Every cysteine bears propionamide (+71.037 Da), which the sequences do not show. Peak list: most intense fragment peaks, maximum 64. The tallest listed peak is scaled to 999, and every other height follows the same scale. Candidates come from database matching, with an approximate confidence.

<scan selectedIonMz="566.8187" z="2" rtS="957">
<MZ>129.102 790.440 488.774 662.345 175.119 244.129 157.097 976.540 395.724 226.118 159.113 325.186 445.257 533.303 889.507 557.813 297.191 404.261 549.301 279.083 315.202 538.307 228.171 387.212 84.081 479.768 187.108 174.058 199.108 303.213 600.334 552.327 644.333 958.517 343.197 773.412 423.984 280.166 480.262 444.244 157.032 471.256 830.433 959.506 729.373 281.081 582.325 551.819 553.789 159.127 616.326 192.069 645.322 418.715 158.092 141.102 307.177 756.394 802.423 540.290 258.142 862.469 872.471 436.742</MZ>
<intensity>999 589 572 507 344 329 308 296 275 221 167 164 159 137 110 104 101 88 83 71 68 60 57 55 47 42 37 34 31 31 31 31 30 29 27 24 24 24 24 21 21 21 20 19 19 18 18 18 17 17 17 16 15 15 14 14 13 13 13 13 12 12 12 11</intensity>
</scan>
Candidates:
- QITTTSPTKR [0.95]
Backbone bonds with an ion: 5 of 9
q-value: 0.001
From protein: Collagen alpha-1(XXVII) chain (Col27a1, Q5QNQ9)
Protein positions: 354-363
Species: Mus musculus
Observed mass: 1131.623 Da
Order not shown by the fragments: Q1-T3, T5-P7
Assigned peaks: 84.08 (K-NH3 immonium); 158.09 (y1-NH3); 175.12 (y1); 303.21 (y2); 315.20 (a3); 325.19 (b3-H2O); 343.20 (b3); 387.21 (y7-NH3^2+); 395.72 (y7^2+); 404.26 (y3); 444.24 (b4); 479.77 (b9^2+); 557.81 (parent-H2O^2+); 729.37 (b7); 773.41 (y7-NH3); 790.44 (y7); 958.52 (b9)

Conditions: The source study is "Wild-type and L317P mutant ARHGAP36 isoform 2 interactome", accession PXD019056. Material from Mus musculus was analysed. The sample: strain: NIH-3T3; material: fibroblast cells; treatment: retroviral transduction of ARHGAP36-LAP; time: 24 hours after transduction; medium: DMEM with 10% calf serum; extract: LAP tandem affinity purification (anti-GFP and S-protein beads), on-bead digest. Digestion enzyme: trypsin.